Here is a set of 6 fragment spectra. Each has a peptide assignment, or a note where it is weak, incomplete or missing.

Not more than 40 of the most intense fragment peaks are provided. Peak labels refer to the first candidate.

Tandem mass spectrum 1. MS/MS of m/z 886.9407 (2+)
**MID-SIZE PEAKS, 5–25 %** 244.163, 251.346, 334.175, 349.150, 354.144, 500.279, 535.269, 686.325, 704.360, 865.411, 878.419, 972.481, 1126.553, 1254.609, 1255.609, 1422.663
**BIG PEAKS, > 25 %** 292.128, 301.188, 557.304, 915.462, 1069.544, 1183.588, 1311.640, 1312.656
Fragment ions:
mz,ion
244.163,y2
292.128,internal YQ
301.188,y3
334.175,b3
349.150,internal YQG
500.279,y5
535.269,y12²⁺
557.304,y6
686.325,b8-H2O
704.360,y7
878.419,precursor-NH3²⁺
915.462,y10
972.481,y11
1069.544,y12
1126.553,y13
1183.588,y14
1254.609,y15
1255.609,y15 iso1
1311.640,y16
1422.663,y17-NH3
Best candidate: GLYQGAGGPGPGGFGAQGPK, very high
Modified residues: none; Cleavages seen: 13 of 19

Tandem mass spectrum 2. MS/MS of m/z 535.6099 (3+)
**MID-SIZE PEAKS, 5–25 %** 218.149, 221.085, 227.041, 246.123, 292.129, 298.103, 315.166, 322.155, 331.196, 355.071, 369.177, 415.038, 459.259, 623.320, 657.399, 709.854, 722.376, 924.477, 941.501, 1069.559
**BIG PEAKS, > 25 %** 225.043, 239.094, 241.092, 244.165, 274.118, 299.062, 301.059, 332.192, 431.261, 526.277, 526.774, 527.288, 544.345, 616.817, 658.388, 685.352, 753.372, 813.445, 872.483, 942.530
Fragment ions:
mz,ion
244.165,y2
331.196,y3
459.259,y4
526.277,y9-H2O²⁺
526.774,y9-NH3²⁺
616.817,y10²⁺
685.352,y6
709.854,y11²⁺
753.372,y12²⁺
813.445,y7
924.477,y8-NH3
941.501,y8
1069.559,y9
Best candidate: VSWYQQKPEQSPK, very high
Modified residues: none; Cleavages seen: 10 of 12

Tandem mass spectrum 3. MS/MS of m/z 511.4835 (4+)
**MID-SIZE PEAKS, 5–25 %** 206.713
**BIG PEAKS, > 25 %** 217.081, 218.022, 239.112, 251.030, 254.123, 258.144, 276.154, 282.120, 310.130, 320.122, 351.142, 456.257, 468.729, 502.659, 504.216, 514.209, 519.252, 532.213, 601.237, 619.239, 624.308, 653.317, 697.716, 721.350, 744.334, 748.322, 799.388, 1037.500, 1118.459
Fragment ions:
mz,ion
239.112,internal TH
254.123,a2
258.144,y2-H2O
276.154,y2
282.120,b2
310.130,b5²⁺
351.142,b3-H2O
468.729,y8²⁺
504.216,a4
514.209,b4-H2O
519.252,y9²⁺
532.213,b4
601.237,b5-H2O
619.239,b5
624.308,y11-NH3²⁺
653.317,y6-NH3
799.388,y7
1037.500,y9
Best candidate: [Carbamidomethyl]-HSSYSC[Carbamidomethyl]QVTHEGHTVEK, very low; H[Carbamidomethyl]SSYSC[Carbamidomethyl]QVTHEGHTVEK, very low
The doubt is over which residue is modified.

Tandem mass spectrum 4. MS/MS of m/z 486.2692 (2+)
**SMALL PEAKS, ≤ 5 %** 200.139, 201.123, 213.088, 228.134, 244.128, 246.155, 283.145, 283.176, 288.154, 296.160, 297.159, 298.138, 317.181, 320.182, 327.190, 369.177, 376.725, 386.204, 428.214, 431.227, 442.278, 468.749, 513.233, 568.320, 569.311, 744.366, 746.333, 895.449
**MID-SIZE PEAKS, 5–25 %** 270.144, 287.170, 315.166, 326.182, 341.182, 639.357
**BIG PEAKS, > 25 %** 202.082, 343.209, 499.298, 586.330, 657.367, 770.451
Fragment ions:
mz,ion
200.139,internal NL-CO
202.082,b2
228.134,internal NL
244.128,internal SGV
246.155,y2
287.170,a3
297.159,b3-H2O
298.138,b3-NH3
315.166,b3
320.182,y7-H2O²⁺
326.182,y3-NH3
341.182,internal SGVP
343.209,y3
369.177,b4-NH3
376.725,y8-H2O²⁺
386.204,b4
442.278,y4
499.298,y5
513.233,b6-NH3
568.320,y6-H2O
586.330,y6
639.357,y7-H2O
657.367,y7
770.451,y8
Best candidate: SNLASGVPAR, very high
Modified residues: none; Cleavages seen: 7 of 9

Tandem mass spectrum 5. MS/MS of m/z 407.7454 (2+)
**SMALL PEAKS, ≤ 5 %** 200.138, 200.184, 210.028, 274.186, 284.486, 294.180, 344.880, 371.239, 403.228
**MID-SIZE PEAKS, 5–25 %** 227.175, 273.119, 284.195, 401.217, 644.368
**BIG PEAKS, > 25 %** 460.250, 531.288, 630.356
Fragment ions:
mz,ion
274.186,y2
284.195,b3
460.250,y3
531.288,y4
630.356,y5
Best candidate: LAVAE[Carbamidomethyl]VR, moderate

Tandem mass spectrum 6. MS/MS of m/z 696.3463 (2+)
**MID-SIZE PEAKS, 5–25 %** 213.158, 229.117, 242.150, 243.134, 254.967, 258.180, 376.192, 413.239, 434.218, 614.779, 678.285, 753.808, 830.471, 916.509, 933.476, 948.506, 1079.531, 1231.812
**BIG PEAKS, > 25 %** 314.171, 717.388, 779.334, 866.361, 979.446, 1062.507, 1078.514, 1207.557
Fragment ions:
mz,ion
213.158,internal VL
229.117,internal EV
243.134,internal IE
314.171,b3
413.239,b4
434.218,y3
678.285,y5
779.334,y6
866.361,y7
979.446,y8
1078.514,y9
1207.557,y10
Best candidate: AIEVLSTEDC[Carbamidomethyl]VR, very high
Modified residues: carbamidomethylation on C10; Cleavages seen: 7 of 11

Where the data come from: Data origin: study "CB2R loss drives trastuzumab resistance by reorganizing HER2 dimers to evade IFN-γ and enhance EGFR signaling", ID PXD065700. The biological source of the sample is Homo sapiens. HEK293T cells stably expressing HER2, HA-tagged CB2R, or both, and wild-type cells, were used in co-immunoprecipitation proteomics to find proteins that interact with each receptor alone or with the HER2-CB2R heterodimer. The work belongs to a study of how CB2R loss drives trastuzumab resistance in HER2+ breast cancer. Peptides were generated by digestion with trypsin. Setup: Q Exactive, HCD.